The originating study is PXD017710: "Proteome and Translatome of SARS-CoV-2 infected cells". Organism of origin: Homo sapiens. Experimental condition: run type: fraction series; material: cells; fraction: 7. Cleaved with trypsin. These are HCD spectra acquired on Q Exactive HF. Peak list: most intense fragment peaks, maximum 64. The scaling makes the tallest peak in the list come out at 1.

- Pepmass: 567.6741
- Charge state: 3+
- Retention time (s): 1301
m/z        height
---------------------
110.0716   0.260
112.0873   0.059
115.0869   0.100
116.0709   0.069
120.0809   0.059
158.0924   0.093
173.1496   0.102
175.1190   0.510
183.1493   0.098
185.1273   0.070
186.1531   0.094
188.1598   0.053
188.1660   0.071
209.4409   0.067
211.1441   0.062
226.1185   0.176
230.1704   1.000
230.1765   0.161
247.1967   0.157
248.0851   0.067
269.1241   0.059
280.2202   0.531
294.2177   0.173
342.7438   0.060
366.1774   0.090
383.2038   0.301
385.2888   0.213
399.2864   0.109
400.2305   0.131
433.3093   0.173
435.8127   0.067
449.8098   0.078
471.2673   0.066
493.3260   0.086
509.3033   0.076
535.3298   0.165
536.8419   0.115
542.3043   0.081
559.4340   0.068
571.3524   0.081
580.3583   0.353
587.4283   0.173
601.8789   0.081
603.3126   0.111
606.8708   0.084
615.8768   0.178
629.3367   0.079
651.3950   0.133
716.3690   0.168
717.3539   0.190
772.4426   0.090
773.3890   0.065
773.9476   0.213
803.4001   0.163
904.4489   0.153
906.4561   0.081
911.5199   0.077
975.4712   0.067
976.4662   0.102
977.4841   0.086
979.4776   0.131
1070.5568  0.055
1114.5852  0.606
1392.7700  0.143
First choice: (+229.16)-K(+229.16)PLTSSSAAPQR
How sure: 0.99
Mods: a TMT 6/10/11-plex tag on the N-terminus and a TMT 6/10/11-plex tag on K1
Calculated monoisotopic mass: 1699.9987 Da
Error: +1.1 ppm
Matched intensity: 56%
Cleavages seen: 10 of 11
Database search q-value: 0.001
Protein: Microtubule-associated protein RP/EB family member 1 (MAPRE1, Q15691)
Position in protein: 151-162
Taxon: Homo sapiens
Precursor neutral mass: 1700.000 Da
Order not shown by the fragments: P10-Q11
Labelled peaks:
112.09	immonium R-17
158.09	y1-17
175.12	y1
183.15	int(PL-28)
211.14	int(PL)
226.12	int(PQ)
230.17	intact tag
294.22	b1^2
342.74	b2^2
383.20	y3-17
399.29	b3^2
400.23	y3
449.81	b4^2
471.27	y4
493.33	b5^2
536.84	b6^2
542.30	y5
559.43	a1
571.35	b7-18^2
580.36	b7^2
587.43	b1
606.87	b8-18^2
615.88	b8^2
629.34	y6
651.40	b9^2
716.37	y7
803.40	y8
904.45	y9
1114.59	y11